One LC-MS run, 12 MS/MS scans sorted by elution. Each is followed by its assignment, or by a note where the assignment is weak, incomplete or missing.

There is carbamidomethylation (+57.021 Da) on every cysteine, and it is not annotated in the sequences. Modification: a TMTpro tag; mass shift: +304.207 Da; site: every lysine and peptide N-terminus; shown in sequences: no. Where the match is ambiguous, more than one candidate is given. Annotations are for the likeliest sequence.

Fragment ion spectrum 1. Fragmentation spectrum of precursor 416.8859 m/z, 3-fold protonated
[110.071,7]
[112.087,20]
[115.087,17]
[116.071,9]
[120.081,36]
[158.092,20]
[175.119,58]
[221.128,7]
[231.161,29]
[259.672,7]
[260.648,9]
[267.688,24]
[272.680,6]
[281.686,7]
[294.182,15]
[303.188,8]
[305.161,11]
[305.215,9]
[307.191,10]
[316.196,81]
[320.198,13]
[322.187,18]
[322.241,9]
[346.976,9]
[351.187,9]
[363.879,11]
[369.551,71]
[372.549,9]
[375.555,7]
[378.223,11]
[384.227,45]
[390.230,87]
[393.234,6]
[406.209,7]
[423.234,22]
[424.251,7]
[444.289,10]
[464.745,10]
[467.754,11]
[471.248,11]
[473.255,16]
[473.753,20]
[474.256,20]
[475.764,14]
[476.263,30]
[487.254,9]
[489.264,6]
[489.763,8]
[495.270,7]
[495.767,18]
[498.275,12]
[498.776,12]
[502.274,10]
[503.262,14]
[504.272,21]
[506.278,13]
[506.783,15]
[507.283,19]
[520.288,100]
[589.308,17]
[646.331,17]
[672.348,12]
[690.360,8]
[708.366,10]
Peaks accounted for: Imm-R-NH3 at 112.087, Imm-F at 120.081, y1-NH3 at 158.092, y1 at 175.119, b1++ at 231.161, y4++ at 260.648, b2-H2O++ at 272.680, b2++ at 281.686, y2-NH3 at 305.161, tag ion at 305.215, b3-H3PO4++ at 316.196, y2 at 322.187, parent-H3PO4+++ at 384.227, y3-NH3 at 406.209, y3 at 423.234, y4-H2O at 502.274, y4-NH3 at 503.262, y4 at 520.288, y5-H3PO4 at 589.308, y6-H3PO4 at 690.360
Putative IDs:
#1 RTS(+79.97)PTFR (high, 95%)
Elemental formula: C45[13C]7H87N14[15N]2O17P
Precursor mass error: +0.8 ppm
Cleavages seen: 6 of 6
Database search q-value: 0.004
Species: Homo sapiens
Order taken from the database: none

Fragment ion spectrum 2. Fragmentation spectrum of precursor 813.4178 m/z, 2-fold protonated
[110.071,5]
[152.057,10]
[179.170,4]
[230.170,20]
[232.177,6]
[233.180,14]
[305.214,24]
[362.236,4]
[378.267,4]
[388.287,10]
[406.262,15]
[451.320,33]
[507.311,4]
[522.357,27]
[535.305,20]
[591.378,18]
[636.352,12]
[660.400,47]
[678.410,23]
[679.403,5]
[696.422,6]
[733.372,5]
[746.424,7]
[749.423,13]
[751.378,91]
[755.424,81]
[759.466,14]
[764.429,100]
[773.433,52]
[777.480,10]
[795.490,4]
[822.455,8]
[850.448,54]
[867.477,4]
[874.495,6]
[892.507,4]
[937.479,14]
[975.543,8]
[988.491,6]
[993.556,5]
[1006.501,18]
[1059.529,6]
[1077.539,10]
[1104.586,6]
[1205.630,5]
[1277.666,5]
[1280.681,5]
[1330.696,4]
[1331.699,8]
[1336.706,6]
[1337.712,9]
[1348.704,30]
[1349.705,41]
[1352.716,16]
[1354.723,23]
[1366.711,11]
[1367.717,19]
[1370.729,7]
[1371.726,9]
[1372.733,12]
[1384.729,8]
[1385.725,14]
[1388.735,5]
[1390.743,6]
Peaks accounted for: tag ion at 305.214, a1 at 378.267, b1 at 406.262, y1 at 451.320, a2 at 507.311, y2 at 522.357, b2 at 535.305, y3-H3PO4 at 591.378, b3 at 636.352, y4-H3PO4 at 678.410, b4-H2O at 733.372, b4 at 751.378, parent-H3PO4++ at 764.429, y5-H3PO4 at 777.480, a5 at 822.455, b5 at 850.448, y6-H3PO4 at 892.507, b6 at 937.479, y7-H3PO4 at 993.556, b7-H3PO4 at 1006.501, b8-H3PO4 at 1077.539
Putative IDs:
#1 TETDVSS(+79.97)AK (very high, 99%)
Elemental formula: C53[13C]14H115N12[15N]4O27P
Precursor mass error: +0.3 ppm
Cleavages seen: 8 of 8
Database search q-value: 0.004
Species: Homo sapiens
Order taken from the database: none

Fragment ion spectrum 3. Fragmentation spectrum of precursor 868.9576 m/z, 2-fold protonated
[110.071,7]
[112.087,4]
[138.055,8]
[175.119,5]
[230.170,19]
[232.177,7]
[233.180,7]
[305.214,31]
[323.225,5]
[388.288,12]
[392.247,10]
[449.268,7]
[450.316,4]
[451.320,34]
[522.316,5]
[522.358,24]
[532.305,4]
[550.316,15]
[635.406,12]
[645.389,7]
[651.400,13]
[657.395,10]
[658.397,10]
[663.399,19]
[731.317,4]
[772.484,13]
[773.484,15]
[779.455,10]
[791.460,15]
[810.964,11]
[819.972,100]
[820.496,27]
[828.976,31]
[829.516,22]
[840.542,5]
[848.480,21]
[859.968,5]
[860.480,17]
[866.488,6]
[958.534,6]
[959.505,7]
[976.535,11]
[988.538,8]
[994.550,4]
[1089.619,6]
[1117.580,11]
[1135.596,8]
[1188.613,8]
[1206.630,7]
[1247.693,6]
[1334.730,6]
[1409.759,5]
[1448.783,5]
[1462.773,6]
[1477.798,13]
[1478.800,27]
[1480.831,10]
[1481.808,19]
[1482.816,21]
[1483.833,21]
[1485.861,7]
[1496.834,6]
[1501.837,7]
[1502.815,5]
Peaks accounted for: tag ion at 305.214, b1 at 392.247, b2 at 449.268, y1 at 451.320, a3 at 522.316, y2 at 522.358, b3-H2O at 532.305, b3 at 550.316, a4 at 635.406, b4-H2O at 645.389, y3 at 651.400, b4 at 663.399, y4 at 779.455, b5 at 791.460, parent-H3PO4++ at 819.972, y5-H3PO4 at 848.480, b6-H3PO4 at 860.480, y6-H3PO4 at 976.535, b7-H3PO4 at 988.538, y7-H3PO4 at 1089.619, b8-H3PO4 at 1117.580, b9-H3PO4 at 1188.613, y9-H3PO4 at 1247.693
Putative IDs:
#1 SGTLQS(+79.97)QEAK (very high, 99%)
Elemental formula: C58[13C]14H124N15[15N]4O27P
Precursor mass error: +0.2 ppm
Cleavages seen: 9 of 9
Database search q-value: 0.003
Order taken from the database: none

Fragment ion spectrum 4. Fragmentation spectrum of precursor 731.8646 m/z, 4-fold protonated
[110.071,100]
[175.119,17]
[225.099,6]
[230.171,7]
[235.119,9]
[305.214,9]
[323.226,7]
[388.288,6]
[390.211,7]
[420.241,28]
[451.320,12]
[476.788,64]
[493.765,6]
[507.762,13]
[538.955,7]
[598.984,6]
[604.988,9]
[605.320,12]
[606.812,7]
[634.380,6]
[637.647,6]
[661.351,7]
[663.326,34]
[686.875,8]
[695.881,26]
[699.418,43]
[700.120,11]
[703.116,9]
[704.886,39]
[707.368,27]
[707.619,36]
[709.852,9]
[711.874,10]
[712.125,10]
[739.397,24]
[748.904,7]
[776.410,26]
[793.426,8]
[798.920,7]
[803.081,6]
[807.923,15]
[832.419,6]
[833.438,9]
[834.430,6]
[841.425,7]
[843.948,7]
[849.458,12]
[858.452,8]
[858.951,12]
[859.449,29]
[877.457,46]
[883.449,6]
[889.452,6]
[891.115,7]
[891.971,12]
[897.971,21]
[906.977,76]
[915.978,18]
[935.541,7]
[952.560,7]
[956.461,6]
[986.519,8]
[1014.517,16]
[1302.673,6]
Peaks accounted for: Imm-H at 110.071, y1 at 175.119, int(HS) at 225.099, int(HP) at 235.119, tag ion at 305.214, y3 at 390.211, b1 at 420.241, y8++ at 476.788, b4 at 663.326, y13-H2O++ at 695.881, y6 at 699.418, y13++ at 704.886, parent-H3PO4++++ at 707.368, parent-H3PO4++++ isotope at 707.619, b11-H3PO4++ at 709.852, y14-H2O++ at 739.397, b5 at 776.410, y15-H2O++ at 807.923, y16-H2O++ at 858.452, y16-NH3++ at 858.951, b6-H3PO4 at 859.449, y17-H2O++ at 906.977, y17++ at 915.978, y8-NH3 at 935.541, y8 at 952.560
Putative IDs:
#1 N(+0.98)GGELT(+79.97)HPTHSPGQSSPRPVISQR (low, 60%)
#2 something unlisted (low, 40%)

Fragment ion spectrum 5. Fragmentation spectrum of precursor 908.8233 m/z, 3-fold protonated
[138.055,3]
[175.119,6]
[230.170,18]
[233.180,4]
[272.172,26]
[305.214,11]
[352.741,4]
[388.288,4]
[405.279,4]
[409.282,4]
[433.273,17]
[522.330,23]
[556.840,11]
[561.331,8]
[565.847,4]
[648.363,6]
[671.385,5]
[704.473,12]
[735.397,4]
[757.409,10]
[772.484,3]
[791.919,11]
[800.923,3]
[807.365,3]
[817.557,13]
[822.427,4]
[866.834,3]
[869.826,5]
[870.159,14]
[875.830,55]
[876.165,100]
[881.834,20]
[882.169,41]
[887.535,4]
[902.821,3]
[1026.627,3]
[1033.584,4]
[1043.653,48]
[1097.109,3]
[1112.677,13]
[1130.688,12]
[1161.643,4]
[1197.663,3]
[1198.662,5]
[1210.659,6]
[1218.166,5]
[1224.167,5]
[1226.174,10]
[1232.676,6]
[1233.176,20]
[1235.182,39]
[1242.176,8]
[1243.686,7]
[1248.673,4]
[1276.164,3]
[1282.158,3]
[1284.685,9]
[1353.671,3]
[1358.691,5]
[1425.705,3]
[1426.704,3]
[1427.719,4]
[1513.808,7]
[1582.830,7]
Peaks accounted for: y1 at 175.119, y2 at 272.172, tag ion at 305.214, y3++ at 352.741, a1 at 405.279, y4++ at 409.282, b1 at 433.273, y6++ at 522.330, y7-H3PO4++ at 556.840, b2 at 561.331, b3 at 648.363, b7++ at 671.385, y3 at 704.473, b4 at 735.397, b9++ at 757.409, int(PELK) at 772.484, b10-H3PO4++ at 791.919, y4 at 817.557, b5 at 822.427, parent-H3PO4+++ at 875.830, parent-H3PO4+++ isotope at 876.165, parent-NH3+++ at 902.821, y6-NH3 at 1026.627, y6 at 1043.653, y15-H3PO4++ at 1097.109, y7-H3PO4 at 1112.677, y7 at 1210.659, b9 at 1513.808, b10-H3PO4 at 1582.830
Putative IDs:
#1 QQSSSSKGDS(+79.97)PELKPR selected as M+1 (very high, 99%)
Elemental formula: C94[13C]21H195N26[15N]6O40P
Cleavages seen: 12 of 15
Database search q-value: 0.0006
Species: Homo sapiens
Order taken from the database: S6-K7, G8-D9, P11-E12

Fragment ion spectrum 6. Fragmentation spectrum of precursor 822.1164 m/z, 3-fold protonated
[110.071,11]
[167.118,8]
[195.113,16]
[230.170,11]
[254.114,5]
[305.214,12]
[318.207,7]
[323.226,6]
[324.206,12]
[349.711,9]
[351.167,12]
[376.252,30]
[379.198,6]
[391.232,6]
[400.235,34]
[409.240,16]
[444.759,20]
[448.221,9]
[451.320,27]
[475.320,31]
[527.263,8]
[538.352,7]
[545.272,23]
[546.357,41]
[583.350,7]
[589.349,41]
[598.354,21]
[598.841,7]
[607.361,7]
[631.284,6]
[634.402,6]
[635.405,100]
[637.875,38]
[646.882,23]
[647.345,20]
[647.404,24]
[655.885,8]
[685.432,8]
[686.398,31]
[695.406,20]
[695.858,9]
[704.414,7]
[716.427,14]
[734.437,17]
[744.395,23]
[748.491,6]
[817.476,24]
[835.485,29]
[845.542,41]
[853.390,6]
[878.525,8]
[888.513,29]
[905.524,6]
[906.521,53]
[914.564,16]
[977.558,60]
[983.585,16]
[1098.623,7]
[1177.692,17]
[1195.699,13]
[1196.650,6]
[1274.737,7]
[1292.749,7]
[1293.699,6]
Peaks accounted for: int(PP-CO) at 167.118, int(PP) at 195.113, tag ion at 305.214, y3++ at 318.207, b1 at 376.252, int(PPPS) at 379.198, y1 at 451.320, b2 at 475.320, y2 at 538.352, b3 at 546.357, y9-H3PO4++ at 598.354, y3 at 635.405, y10-H3PO4++ at 646.882, y9++ at 647.345, b4 at 647.404, y11-H3PO4++ at 695.406, b5-H2O at 716.427, b5 at 734.437, y11++ at 744.395, y4 at 748.491, b6-H2O at 817.476, b6 at 835.485, y5 at 845.542, a7 at 878.525, b7-H2O at 888.513, b7 at 906.521, y6-H3PO4 at 914.564, b8 at 977.558, y9-H3PO4 at 1195.699, y10-H3PO4 at 1292.749
Putative IDs:
#1 AVATSTAAPPPPSS(+79.97)PLPSK (high, 95%)
#2 AVATSTAAPPPPS(+79.97)SPLPSK (very low, 5%)
Elemental formula: C95[13C]14H181N22[15N]4O35P
Precursor mass error: +0.1 ppm
Cleavages seen: 14 of 18
Species: Homo sapiens
Order taken from the database: P11-S14

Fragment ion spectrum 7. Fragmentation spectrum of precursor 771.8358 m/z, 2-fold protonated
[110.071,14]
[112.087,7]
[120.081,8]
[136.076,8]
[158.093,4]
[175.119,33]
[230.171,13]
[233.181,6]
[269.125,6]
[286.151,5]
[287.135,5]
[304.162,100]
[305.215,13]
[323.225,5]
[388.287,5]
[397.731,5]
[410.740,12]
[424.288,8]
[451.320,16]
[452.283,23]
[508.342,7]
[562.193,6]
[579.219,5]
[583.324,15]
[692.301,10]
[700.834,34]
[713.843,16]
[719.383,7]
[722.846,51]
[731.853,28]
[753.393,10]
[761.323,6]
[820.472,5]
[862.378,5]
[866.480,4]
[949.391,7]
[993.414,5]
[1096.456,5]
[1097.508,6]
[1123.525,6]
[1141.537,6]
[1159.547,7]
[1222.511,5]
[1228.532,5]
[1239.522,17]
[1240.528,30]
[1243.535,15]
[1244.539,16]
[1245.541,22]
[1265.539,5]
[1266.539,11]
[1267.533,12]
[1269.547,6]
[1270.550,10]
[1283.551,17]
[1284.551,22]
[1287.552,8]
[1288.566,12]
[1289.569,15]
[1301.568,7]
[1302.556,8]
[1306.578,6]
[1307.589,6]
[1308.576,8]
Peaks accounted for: Imm-R-NH3 at 112.087, Imm-F at 120.081, y1-NH3 at 158.093, y1 at 175.119, y2-H2O at 286.151, y2-NH3 at 287.135, y2 at 304.162, tag ion at 305.215, a1 at 424.288, b1 at 452.283, y4-NH3 at 562.193, y4 at 579.219, b2 at 583.324, y5 at 692.301, parent-H3PO4++ at 722.846, b4-H3PO4 at 753.393, y6-H3PO4 at 761.323, y7-H3PO4 at 862.378, b5-H3PO4 at 866.480, y8-H3PO4 at 993.414, b7-H3PO4 at 1141.537, b7 at 1239.522
Putative IDs:
#1 FMTS(+79.97)ICDER (very high, 98%)
Elemental formula: C55[13C]7H101N14[15N]2O23PS2
Precursor mass error: -0.6 ppm
Cleavages seen: 6 of 8
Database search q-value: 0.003
Species: Homo sapiens
Order taken from the database: T3-S4, C6-D7

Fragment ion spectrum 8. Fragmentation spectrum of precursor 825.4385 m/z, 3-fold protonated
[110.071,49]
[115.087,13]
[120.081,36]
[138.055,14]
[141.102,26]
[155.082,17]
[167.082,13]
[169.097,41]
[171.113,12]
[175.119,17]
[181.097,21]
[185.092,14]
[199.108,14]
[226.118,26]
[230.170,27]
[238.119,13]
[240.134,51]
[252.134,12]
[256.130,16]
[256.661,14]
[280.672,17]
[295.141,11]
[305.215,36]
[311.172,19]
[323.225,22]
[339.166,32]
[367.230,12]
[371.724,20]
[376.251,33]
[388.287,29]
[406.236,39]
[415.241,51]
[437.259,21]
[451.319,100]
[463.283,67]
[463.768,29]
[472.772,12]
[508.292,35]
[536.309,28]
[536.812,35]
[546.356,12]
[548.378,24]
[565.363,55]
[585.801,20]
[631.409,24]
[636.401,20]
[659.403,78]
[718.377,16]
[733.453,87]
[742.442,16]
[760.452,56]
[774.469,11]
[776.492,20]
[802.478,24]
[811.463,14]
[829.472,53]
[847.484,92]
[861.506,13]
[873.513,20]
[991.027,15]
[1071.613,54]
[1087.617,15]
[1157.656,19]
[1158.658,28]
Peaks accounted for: Imm-F at 120.081, int(PA-CO) at 141.102, int(SP-H2O) at 167.082, int(PA) at 169.097, int(PT-CO) at 171.113, int(PT-H2O) at 181.097, int(SP) at 185.092, int(PT) at 199.108, int(SPA-H2O) at 238.119, int(PAA) at 240.134, int(SPA) at 256.130, tag ion at 305.215, int(PAAA) at 311.172, y4++ at 367.230, b1 at 376.251, y6-H3PO4++ at 437.259, y1 at 451.319, b2 at 463.283, y8-H3PO4++ at 536.309, y8-H3PO4++ isotope at 536.812, y2 at 565.363, a4 at 631.409, y3 at 636.401, b4 at 659.403, y4 at 733.453, b5-H2O at 742.442, b5 at 760.452, y5-H3PO4 at 802.478, b6-H2O at 829.472, b6 at 847.484, y6-H3PO4 at 873.513, y8-H3PO4 at 1071.613, b10 at 1157.656, b10 isotope at 1158.658
Putative IDs:
#1 ASPVTSPAAAFPTAS(+79.97)PANK selected as M+1 (very high, 99%)
Elemental formula: C95[13C]14H176N23[15N]4O35P
Cleavages seen: 10 of 18
Species: Homo sapiens
Order taken from the database: P3-V4, P7-A10, F11-S15

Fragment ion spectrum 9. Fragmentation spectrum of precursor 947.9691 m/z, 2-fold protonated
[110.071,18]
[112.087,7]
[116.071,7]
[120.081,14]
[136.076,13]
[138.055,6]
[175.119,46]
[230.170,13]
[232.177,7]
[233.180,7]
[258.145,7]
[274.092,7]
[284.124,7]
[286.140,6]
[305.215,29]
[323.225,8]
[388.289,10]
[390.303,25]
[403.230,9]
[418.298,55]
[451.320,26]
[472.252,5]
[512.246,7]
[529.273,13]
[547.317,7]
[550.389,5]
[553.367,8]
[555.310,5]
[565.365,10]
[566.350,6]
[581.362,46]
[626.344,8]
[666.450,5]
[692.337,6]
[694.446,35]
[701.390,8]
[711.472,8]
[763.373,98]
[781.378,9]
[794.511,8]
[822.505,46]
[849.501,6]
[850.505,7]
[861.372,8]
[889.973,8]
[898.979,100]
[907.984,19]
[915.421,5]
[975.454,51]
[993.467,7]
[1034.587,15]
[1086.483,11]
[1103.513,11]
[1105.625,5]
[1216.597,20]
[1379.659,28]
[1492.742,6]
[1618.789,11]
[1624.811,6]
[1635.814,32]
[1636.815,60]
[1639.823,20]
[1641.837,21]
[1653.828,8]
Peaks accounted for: Imm-R-NH3 at 112.087, Imm-Y at 136.076, y1 at 175.119, int(PDA) at 284.124, tag ion at 305.215, a1 at 390.303, y3 at 403.230, b1 at 418.298, y4-H3PO4 at 472.252, y5-H3PO4 at 529.273, a2 at 553.367, b2 at 581.362, a3 at 666.450, y6-H3PO4 at 692.337, b3 at 694.446, y7-H3PO4 at 763.373, a4 at 794.511, b4 at 822.505, parent-H3PO4++ at 898.979, y9-H3PO4 at 975.454, b6 at 1034.587, y10-H3PO4 at 1103.513, b7 at 1105.625, y11-H3PO4 at 1216.597, y12-H3PO4 at 1379.659
Putative IDs:
#1 LYLQPDAYGS(+79.97)LDR (very high, 99%)
Elemental formula: C76[13C]7H129N18[15N]2O28P
Precursor mass error: +2.0 ppm
Cleavages seen: 8 of 12
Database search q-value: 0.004
Species: Homo sapiens
Order taken from the database: P5-D6, Y8-S10, L11-D12

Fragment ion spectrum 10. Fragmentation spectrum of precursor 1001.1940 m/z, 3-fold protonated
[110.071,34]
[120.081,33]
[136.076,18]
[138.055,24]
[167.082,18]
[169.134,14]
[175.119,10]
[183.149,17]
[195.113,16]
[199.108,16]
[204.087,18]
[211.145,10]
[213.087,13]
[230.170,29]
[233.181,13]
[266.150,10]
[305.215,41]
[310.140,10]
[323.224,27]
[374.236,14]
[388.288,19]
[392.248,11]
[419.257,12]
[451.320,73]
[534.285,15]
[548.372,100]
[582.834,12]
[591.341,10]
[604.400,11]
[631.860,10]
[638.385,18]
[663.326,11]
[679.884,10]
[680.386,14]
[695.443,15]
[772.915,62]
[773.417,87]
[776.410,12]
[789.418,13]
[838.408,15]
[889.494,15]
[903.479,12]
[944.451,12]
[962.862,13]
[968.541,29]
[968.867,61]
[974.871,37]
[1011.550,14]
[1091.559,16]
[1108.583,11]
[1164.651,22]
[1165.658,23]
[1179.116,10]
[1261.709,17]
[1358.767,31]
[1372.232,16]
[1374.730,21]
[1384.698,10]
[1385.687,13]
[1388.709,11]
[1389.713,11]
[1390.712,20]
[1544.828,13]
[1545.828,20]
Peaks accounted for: Imm-F at 120.081, tag ion at 305.215, b1 at 419.257, y1 at 451.320, b2 at 534.285, y2 at 548.372, y8++ at 582.834, b3 at 663.326, y10++ at 679.884, y10++ isotope at 680.386, y3 at 695.443, b11-H3PO4++ at 772.915, b11-H3PO4++ isotope at 773.417, b4 at 776.410, b5 at 889.494, b7 at 1091.559, y8 at 1164.651, y8 isotope at 1165.658, y9 at 1261.709, y10 at 1358.767, b11-H3PO4 at 1544.828, b11-H3PO4 isotope at 1545.828
Putative IDs:
#1 NDELLSDLTRT(+79.97)PPPPSSTFPK selected as M+1 (high, 90%)
#2 NDELLSDLT(+79.97)RTPPPPSSTFPK selected as M+1 (very low, 5%)
Elemental formula: C118[13C]14H213N28[15N]4O44P
Cleavages seen: 12 of 20
Species: Homo sapiens
Order taken from the database: S6-D7, L8-T11, P14-T18

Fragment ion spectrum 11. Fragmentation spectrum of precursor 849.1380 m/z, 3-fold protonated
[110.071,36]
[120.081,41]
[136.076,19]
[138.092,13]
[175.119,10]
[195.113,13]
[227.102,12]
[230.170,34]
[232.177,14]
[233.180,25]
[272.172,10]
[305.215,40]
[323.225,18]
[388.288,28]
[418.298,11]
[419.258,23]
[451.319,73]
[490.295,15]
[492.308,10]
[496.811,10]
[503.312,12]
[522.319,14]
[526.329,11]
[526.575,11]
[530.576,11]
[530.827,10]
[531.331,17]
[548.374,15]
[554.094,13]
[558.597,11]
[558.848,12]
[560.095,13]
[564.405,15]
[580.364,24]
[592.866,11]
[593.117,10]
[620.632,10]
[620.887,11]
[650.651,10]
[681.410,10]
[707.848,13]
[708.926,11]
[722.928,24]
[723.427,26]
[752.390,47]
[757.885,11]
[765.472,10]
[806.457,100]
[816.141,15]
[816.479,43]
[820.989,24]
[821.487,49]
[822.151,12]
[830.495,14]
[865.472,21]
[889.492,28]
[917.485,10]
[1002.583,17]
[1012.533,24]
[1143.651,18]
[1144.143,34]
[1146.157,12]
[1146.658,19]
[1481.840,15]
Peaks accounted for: Imm-F at 120.081, tag ion at 305.215, b1 at 419.258, y1 at 451.319, b2 at 490.295, y2 at 580.364, b7++ at 722.928, b7++ isotope at 723.427, b4 at 752.390, y4 at 806.457, parent-H3PO4+++ at 816.141, parent-H3PO4+++ isotope at 816.479, b9-H3PO4++ at 820.989, b9-H3PO4++ isotope at 821.487, b5 at 865.472, y5-H3PO4 at 889.492, y6-H3PO4 at 1002.583, b6 at 1012.533
Putative IDs:
#1 NAFDLFKLT(+79.97)PEEK selected as M+1 (very high, 99%)
Elemental formula: C96[13C]21H186N19[15N]6O34P
Cleavages seen: 9 of 12
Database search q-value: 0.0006
Species: Homo sapiens
Order taken from the database: F3-D4, L8-T9, P10-E11

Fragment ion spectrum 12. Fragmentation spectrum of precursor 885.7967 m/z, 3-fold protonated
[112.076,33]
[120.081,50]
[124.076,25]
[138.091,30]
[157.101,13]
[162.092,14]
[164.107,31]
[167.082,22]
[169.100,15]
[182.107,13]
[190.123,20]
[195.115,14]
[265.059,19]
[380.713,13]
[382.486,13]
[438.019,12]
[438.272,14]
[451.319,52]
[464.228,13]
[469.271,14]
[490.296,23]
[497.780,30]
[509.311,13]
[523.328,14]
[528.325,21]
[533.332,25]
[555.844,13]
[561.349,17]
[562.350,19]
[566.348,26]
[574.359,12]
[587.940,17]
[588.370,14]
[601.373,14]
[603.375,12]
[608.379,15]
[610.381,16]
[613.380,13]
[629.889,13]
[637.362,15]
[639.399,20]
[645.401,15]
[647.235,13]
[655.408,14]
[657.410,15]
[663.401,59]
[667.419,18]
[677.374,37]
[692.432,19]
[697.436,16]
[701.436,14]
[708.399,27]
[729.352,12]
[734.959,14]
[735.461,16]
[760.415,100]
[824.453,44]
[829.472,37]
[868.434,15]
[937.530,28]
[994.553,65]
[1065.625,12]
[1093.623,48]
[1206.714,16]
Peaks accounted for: Imm-F at 120.081, y1 at 451.319, y5++ at 464.228, b3 at 562.350, y2 at 566.348, y3 at 663.401, b4 at 677.374, b5 at 824.453, y5-H3PO4 at 829.472, b6 at 937.530, b7 at 994.553, a8 at 1065.625, b8 at 1093.623, b9 at 1206.714
Putative IDs:
#1 GLSDFLGVISDTFAPS(+79.97)PDK selected as M+1 (very high, 99%)
Elemental formula: C105[13C]14H187N22[15N]4O39P
Cleavages seen: 11 of 18
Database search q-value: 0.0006
Species: Homo sapiens
Order taken from the database: G1-S3, S10-A14, P15-S16

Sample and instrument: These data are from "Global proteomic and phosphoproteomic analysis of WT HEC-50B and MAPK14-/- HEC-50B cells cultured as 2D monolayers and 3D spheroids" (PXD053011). Species of origin: Homo sapiens. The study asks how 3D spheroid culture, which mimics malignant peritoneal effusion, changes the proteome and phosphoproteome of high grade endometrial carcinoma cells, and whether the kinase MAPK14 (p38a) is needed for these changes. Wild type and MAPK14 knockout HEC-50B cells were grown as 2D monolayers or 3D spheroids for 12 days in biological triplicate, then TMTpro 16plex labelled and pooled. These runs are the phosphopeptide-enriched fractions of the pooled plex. The sample: strain: HEC-50B; material: cells; time: 12 days culture; extract: phosphopeptides (Fe-NTA enrichment); mixed conditions: wild type and MAPK14 knockout, 2D monolayer and 3D spheroid; fraction: 2. The digestion used trypsin. For these measurements the instrument was Orbitrap Exploris 480 and fragmentation was done by HCD.